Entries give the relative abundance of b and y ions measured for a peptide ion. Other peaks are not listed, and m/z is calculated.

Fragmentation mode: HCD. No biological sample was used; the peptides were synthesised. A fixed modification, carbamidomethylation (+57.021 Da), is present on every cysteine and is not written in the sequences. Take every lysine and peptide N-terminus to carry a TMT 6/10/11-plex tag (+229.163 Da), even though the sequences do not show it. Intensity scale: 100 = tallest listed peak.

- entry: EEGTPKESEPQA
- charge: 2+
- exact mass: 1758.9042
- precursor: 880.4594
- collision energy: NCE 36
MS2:
218.114 | 8 y2
315.166 | 50 y3
359.213 | 26 b1
488.255 | 25 b2
545.277 | 10 b3
550.821 | 14 b6^2
615.343 | 30 b7^2
646.325 | 29 b4
658.859 | 19 b8^2
723.380 | 100 b9^2
771.906 | 15 b10^2
835.935 | 24 b11^2
1100.635 | 2 b6
1114.594 | 16 y8
1215.642 | 2 y9
1229.678 | 4 b7
1272.663 | 5 y10
1316.710 | 2 b8
1401.706 | 3 y11
1445.752 | 6 b9

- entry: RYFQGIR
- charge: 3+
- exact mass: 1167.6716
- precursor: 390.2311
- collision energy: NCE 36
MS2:
173.116 | 1 y3^2
175.119 | 100 y1
193.639 | 32 b1^2
275.171 | 5 b2^2
288.203 | 8 y2
345.224 | 72 y3
348.705 | 10 b3^2
386.271 | 4 b1
412.734 | 25 b4^2
441.245 | 56 b5^2
473.283 | 47 y4
620.352 | 26 y5
696.403 | 10 b3
783.415 | 27 y6
824.462 | 2 b4
881.483 | 10 b5

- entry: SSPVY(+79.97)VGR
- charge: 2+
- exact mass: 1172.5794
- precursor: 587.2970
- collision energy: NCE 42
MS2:
175.119 | 100 y1
232.140 | 55 y2
317.202 | 45 b1
331.209 | 19 y3
385.683 | 5 y6^2
404.234 | 55 b2
501.287 | 3 b3
574.238 | 7 y4
600.355 | 60 b4
673.307 | 3 y5
770.360 | 20 y6
843.385 | 19 b5
857.392 | 10 y7
942.453 | 2 b6

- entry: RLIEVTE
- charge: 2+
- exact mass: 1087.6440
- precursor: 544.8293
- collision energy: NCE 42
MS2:
148.060 | 23 y1
249.108 | 31 y2
348.177 | 1 y3
371.245 | 100 b4^2
386.271 | 8 b1
420.779 | 11 b5^2
471.303 | 7 b6^2
499.355 | 4 b2
612.439 | 5 b3
741.482 | 33 b4
840.550 | 3 b5

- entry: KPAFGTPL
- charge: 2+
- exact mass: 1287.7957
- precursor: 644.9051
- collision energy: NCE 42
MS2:
229.155 | 100 y2
330.202 | 3 y3
451.797 | 16 b4^2
480.308 | 30 b5^2
530.831 | 9 b6^2
587.428 | 31 b1
702.382 | 1 y7
755.518 | 3 b3
902.586 | 3 b4
959.608 | 5 b5
1060.656 | 2 b6

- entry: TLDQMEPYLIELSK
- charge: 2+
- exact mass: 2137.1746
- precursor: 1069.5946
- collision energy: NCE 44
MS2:
331.218 | 38 b1
376.276 | 23 y1
444.302 | 17 b2
463.308 | 27 y2
559.329 | 100 b3
576.392 | 23 y3
687.387 | 51 b4
705.434 | 16 y4
790.434 | 13 y11^2
931.603 | 6 y6
947.471 | 36 b6
1044.523 | 5 b7
1191.719 | 8 y8
1207.587 | 10 b8
1320.671 | 4 b9

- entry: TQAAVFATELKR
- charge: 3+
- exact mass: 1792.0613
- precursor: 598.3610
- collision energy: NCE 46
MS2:
175.119 | 69 y1
266.692 | 1 y2^2
323.234 | 13 y3^2
331.218 | 28 b1
387.755 | 3 y4^2
438.279 | 3 y5^2
459.276 | 48 b2
473.798 | 3 y6^2
530.314 | 72 b3
532.377 | 3 y2
547.332 | 7 y7^2
596.866 | 4 y8^2
601.351 | 100 b4
632.385 | 4 y9^2
645.461 | 8 y3
667.903 | 3 y10^2
700.419 | 54 b5
731.933 | 4 y11^2
774.503 | 4 y4
809.982 | 3 b11^2
847.488 | 13 b6
875.551 | 9 y5
918.525 | 8 b7
946.588 | 11 y6
1019.572 | 3 b8
1093.657 | 15 y7
1192.725 | 7 y8
1263.762 | 8 y9
1334.799 | 5 y10

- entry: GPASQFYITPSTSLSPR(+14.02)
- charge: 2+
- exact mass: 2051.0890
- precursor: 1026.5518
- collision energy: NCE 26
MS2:
189.135 | 38 y1
286.187 | 23 y2
287.192 | 47 b1
373.219 | 13 y3
455.282 | 39 b3
542.314 | 41 b4
670.372 | 55 b5
817.441 | 52 b6
858.468 | 99 y8
883.460 | 18 y16^2
959.516 | 85 y9
980.504 | 67 b7
1072.600 | 42 y10
1093.588 | 87 b8
1194.636 | 100 b9
1235.663 | 38 y11
1382.731 | 23 y12
1766.916 | 33 b15

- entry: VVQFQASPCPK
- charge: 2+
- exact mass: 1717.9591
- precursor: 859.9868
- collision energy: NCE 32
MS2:
329.239 | 64 b1
376.276 | 8 y1
428.307 | 47 b2
473.328 | 100 y2
556.366 | 53 b3
633.359 | 8 y3
703.434 | 25 b4
730.412 | 97 y4
817.444 | 42 y5
831.493 | 39 b5
888.481 | 31 y6
902.530 | 39 b6
989.562 | 47 b7
1016.540 | 17 y7
1163.608 | 22 y8
1246.645 | 14 b9
1291.667 | 17 y9
1390.735 | 19 y10

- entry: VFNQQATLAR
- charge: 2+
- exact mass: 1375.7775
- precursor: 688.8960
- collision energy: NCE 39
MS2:
175.119 | 96 y1
246.156 | 13 y2
329.239 | 100 b1
359.240 | 10 y3
451.246 | 4 y8^2
460.288 | 16 y4
476.307 | 40 b2
531.325 | 12 y5
590.350 | 36 b3
659.383 | 14 y6
718.409 | 31 b4
787.442 | 13 y7
846.467 | 30 b5
901.485 | 26 y8
917.504 | 22 b6
1018.552 | 25 b7
1048.553 | 66 y9
1131.636 | 6 b8
1202.673 | 15 b9

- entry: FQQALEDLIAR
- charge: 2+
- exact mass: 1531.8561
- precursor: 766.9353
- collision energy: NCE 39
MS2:
175.119 | 58 y1
246.156 | 11 y2
359.240 | 7 y3
377.239 | 36 b1
472.324 | 100 y4
505.297 | 26 b2
587.351 | 19 y5
633.356 | 23 b3
704.393 | 29 b4
716.394 | 5 y6
817.477 | 13 b5
829.478 | 6 y7
900.515 | 12 y8
946.520 | 9 b6
1028.573 | 8 y9
1061.547 | 47 b7
1156.632 | 13 y10
1174.631 | 13 b8
1287.715 | 4 b9
1358.752 | 5 b10

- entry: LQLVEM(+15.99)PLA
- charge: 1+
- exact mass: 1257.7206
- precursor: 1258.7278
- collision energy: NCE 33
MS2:
300.192 | 7 y3
343.254 | 17 b1
447.227 | 3 y4
471.313 | 41 b2
584.397 | 54 b3
683.465 | 62 b4
812.508 | 100 b5
959.543 | 25 b6
1169.680 | 5 b8